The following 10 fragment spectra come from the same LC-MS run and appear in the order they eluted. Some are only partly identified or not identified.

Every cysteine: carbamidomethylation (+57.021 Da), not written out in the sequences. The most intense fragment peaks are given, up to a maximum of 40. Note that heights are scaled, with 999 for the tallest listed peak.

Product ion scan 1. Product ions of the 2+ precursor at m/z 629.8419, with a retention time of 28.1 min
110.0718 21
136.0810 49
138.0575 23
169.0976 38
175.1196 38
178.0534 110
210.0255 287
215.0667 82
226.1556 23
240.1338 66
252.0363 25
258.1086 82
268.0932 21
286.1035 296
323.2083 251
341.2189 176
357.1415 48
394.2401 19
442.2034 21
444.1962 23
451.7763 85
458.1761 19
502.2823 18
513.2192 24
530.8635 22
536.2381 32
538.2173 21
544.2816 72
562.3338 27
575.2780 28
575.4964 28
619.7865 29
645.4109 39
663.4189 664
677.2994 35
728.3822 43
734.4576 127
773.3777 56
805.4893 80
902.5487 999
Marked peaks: y3 +PPK 341.2189; y6 +PPK 663.4189; y7 +A 734.4576; y8 +A 805.4893; y9 +P 902.5487; y9^2 451.7763; b2 +(ac)-DG 215.0667; b3 +A 286.1035; b4 +A 357.1415; y2-H2O 226.1556; y3-H2O 323.2083; b3-H2O 268.0932; a3 258.1086; internal AP 169.0976; internal AAP 240.1338; internal PAAPPK 562.3338
Rank 1: (ac)-DGAAPAAPPKPPK (prob. 75%) / anything else (prob. 25%)

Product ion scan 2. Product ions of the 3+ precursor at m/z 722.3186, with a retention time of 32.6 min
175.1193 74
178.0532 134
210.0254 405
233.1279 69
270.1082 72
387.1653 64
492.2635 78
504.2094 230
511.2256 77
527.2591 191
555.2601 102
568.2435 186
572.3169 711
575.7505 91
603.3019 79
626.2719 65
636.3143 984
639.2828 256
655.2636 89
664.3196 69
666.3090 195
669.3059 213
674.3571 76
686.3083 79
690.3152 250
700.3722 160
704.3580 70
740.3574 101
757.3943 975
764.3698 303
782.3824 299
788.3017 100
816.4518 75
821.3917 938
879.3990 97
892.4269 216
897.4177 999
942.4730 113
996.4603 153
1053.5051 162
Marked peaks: y1 +R 175.1193; y4 +AM(ox)V 492.2635; y6 +GS 636.3143; y7 +Q 764.3698; y8 +G 821.3917; y9 +A 892.4269; y15^2 666.3090; y22^2 996.4603; b3 +DGP 270.1082; b5 +YA 504.2094; y6-CH4SO 572.3169; y7-CH4SO 700.3722; y8-CH4SO 757.3943; y10-CH4SO 942.4730; y16-NH3^2 686.3083
Rank 1: DGPYASNAGPGGGGNAGQGSAM(ox)VR as its M+1 isotope (prob. 75%) / DGPYASN(deam)AGPGGGGNAGQGSAM(ox)VR (prob. 10%)
The extra dalton could be deamidation or an isotope peak.

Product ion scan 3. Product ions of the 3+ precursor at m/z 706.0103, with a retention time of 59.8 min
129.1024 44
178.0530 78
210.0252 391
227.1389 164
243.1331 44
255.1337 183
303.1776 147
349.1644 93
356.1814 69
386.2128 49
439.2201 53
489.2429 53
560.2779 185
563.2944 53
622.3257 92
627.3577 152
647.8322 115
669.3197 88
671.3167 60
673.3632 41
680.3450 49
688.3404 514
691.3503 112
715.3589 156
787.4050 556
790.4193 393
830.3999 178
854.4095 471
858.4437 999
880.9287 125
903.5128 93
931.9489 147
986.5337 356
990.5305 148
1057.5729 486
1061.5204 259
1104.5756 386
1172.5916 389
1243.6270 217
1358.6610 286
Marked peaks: y3 +AGR 303.1776; y5 +AD 489.2429; y6 +A 560.2779; y7 +Q 688.3404; y8 +V 787.4050; y9 +A 858.4437; y10 +K 986.5337; y11 +A 1057.5729; y12 +D 1172.5916; y13 +A 1243.6270; y13^2 622.3257; y14 +D 1358.6610; y15^2 +A 715.3589; y17^2 +TE 830.3999; y18^2 +T 880.9287; b2 +(+26)-VE 255.1337; b3 +T 356.1814; y7-NH3 671.3167; b4-H2O 439.2201; b6-H2O 669.3197; a2 227.1389
Rank 1: (+26)-VETTTEADADAKAVQAADAGR (prob. 85%) / anything else (prob. 15%)

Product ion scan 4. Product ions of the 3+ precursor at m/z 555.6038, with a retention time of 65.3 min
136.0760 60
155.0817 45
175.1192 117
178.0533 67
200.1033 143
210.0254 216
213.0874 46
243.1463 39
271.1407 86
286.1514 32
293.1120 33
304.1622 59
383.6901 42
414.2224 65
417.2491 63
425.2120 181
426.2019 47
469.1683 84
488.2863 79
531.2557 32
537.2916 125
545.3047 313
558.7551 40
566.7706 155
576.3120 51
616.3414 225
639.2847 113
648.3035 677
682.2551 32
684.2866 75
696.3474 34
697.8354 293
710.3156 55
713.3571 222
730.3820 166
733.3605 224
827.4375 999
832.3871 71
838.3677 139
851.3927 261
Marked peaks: y1 +R 175.1192; y2 +E 304.1622; y3 +L 417.2491; y4 +A 488.2863; y5 +G 545.3047; y6 +A 616.3414; y7 +N 730.3820; y8 +P 827.4375; y8^2 414.2224; y10^2 +PD(na) 531.2557; y11^2 +A 566.7706; y12^2 +Y 648.3035; y13^2 +V 697.8354; y14^2 +A 733.3605; b3 +GAA 200.1033; b4 +A 271.1407; b9 838.3677; y2-H2O 286.1514; y7-NH3 713.3571; a4 243.1463; internal YAPD(na) 469.1683; Y immonium 136.0760
Rank 1: GAAAVYAPDPNAGALER + a sodium ion in place of a proton (+21.982 Da) (site open) (prob. 90%)

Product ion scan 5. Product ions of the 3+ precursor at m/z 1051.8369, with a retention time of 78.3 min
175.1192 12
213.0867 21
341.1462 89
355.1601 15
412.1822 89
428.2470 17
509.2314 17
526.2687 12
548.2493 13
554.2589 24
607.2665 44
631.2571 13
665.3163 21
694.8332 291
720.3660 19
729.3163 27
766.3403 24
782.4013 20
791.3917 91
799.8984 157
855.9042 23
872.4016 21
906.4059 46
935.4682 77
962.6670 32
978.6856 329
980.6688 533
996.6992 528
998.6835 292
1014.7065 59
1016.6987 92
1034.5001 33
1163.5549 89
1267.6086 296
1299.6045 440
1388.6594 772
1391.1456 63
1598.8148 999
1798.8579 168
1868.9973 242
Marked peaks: y1 +R 175.1192; y5 607.2665; y6 +I 720.3660; y7 +A 791.3917; y8 +D 906.4059; y9 +K 1034.5001; y10 +E 1163.5549; y12 +PQ 1388.6594; y12^2 694.8332; y14 +PL 1598.8148; y14^2 799.8984; y16 +AE 1798.8579; y17^2 +A 935.4682; y24^2 1299.6045; b4 355.1601; b6 +QA 554.2589; b8 +PD 766.3403; y15-NH3^2 855.9042; internal PD 213.0867; internal PDQ 341.1462; internal APDQ 412.1822; internal KDAI 428.2470; internal PDQAP 509.2314
Rank 1: AAPDQAPDAAM(ox)QVAAEPLPQEKDAISETDR as its M+2 isotope (prob. 90%)

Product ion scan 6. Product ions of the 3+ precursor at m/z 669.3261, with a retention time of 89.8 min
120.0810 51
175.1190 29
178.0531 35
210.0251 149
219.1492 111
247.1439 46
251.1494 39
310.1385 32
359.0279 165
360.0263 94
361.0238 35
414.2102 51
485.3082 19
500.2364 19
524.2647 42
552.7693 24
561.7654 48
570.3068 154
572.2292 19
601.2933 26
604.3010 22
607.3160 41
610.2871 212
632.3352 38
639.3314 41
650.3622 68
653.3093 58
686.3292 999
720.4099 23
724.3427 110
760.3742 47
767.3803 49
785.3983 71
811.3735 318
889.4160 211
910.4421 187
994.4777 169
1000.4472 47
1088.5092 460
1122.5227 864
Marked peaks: y1 +R 175.1190; y3 +YW 524.2647; y4 +E 653.3093; y5 +A 724.3427; y6 +S 811.3735; y7 +V 910.4421; y9 +PD 1122.5227; y9^2 561.7654; y10^2 +P 610.2871; y13^2 +VSQ 767.3803; b2 +LH 251.1494; b3 +Y 414.2102; b5 +GV 570.3068; b7 +SQ 785.3983; y9-H2O^2 552.7693; y10-H2O^2 601.2933; b6-H2O 639.3314; internal PPD 310.1385
Rank 1: LHYGVSQPPDVSAEYWR as its M+2 isotope (prob. 99%)

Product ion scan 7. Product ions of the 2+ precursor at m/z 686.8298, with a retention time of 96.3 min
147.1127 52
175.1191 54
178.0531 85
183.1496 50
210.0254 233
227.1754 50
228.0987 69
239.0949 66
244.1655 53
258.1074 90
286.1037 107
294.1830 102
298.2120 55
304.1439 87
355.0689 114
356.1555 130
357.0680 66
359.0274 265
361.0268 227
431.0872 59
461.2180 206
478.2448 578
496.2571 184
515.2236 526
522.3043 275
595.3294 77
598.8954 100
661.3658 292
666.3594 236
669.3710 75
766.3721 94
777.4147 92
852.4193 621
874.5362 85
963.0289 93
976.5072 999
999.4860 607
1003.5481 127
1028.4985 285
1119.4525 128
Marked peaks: y1 +K 147.1127; y2 +F 294.1830; y3 +W(ox) 496.2571; y4 +V 595.3294; y5 +A 666.3594; y7 +GE 852.4193; y8 +F 999.4860; y3-H2O 478.2448; b3-H2O 228.0987; b4-H2O 356.1555; internal GEA 258.1074
Rank 1: SGTQFGEAVW(ox)FK (prob. 90%)

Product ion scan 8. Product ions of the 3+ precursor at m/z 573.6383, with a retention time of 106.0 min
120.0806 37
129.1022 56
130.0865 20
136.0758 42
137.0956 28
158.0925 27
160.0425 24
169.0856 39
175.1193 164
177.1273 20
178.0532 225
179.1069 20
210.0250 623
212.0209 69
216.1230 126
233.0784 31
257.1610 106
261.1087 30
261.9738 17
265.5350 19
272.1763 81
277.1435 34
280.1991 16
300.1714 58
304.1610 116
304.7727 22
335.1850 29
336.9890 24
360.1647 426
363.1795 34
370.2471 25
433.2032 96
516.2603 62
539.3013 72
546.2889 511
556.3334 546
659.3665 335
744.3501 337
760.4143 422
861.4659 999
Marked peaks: y1 +R 175.1193; y2 +E 304.1610; y3 +E 433.2032; y4 +L 546.2889; y5 +L 659.3665; y6 +T 760.4143; y7 +T 861.4659; b3 +GKA 257.1610; b8 744.3501; y1-NH3 158.0925; b3-H2O^2 120.0806
Rank 1: GKADTN(deam)GVITTLLEER as its M+1 isotope (prob. 90%)

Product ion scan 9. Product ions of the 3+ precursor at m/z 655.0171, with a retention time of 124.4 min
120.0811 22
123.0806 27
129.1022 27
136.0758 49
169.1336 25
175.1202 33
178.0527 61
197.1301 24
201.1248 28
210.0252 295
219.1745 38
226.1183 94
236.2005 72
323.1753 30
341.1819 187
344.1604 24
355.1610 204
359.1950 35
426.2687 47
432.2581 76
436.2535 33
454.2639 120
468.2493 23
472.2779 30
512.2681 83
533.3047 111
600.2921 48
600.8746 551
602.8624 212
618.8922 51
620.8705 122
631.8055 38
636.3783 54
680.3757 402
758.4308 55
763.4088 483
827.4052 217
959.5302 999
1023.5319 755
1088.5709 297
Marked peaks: y1 +R 175.1202; y4 +GTV 432.2581; y5 +T 533.3047; y6 +F 680.3757; y7 +M(ox) 827.4052; y9 +PV 1023.5319; y9^2 512.2681; b4 359.1950; b5 +I 472.2779; y7-CH4SO 763.4088; y9-CH4SO 959.5302; y10-CH4SO 1088.5709; b4-H2O 341.1819; b5-H2O 454.2639; internal PQE 355.1610; internal IPQE 468.2493; F immonium 120.0811
Rank 1: TGLSIIPQEPVM(ox)FTGTVR as its M+1 isotope (prob. 90%)

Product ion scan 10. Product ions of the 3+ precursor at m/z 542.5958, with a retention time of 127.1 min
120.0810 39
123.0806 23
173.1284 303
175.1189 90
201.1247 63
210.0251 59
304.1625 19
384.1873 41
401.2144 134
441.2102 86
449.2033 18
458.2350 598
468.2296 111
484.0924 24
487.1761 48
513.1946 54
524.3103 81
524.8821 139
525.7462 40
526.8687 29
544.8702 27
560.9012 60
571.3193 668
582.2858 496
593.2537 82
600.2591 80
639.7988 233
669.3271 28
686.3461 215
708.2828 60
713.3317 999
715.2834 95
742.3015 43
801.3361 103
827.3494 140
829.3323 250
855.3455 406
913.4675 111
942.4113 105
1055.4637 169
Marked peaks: y1 +R 175.1189; y2 +E 304.1625; y3 +P 401.2144; y4 +G 458.2350; y5 +I 571.3193; y6 +D 686.3461; y8 +NI 913.4675; y9^2 +D(na) 525.7462; y10^2 +I 582.2858; y11^2 +D 639.7988; y12^2 +F 713.3317; b2 +SI 201.1247; b7 827.3494; b9 +ID 1055.4637; y3-NH3 384.1873; y4-NH3 441.2102; a2 173.1284; internal FDID(na) 513.1946; F immonium 120.0810
Rank 1: SIFDIDNIDIGPER + a sodium ion in place of a proton (+21.982 Da) (site open) (prob. 90%)

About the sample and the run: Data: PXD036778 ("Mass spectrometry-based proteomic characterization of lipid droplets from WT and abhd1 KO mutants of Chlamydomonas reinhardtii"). Sample from Chlamydomonas reinhardtii. Lipid droplets isolated by sucrose gradient flotation from French-press lysed N-starved cells, detergent and salt washed, trypsin digested, nanoLC-MS/MS on Q Exactive HF, label-free. Sample details: material: isolated lipid droplets; treatment: nitrogen starvation; genotype: wild type. Cleaved with trypsin. For these measurements the instrument was Q Exactive HF.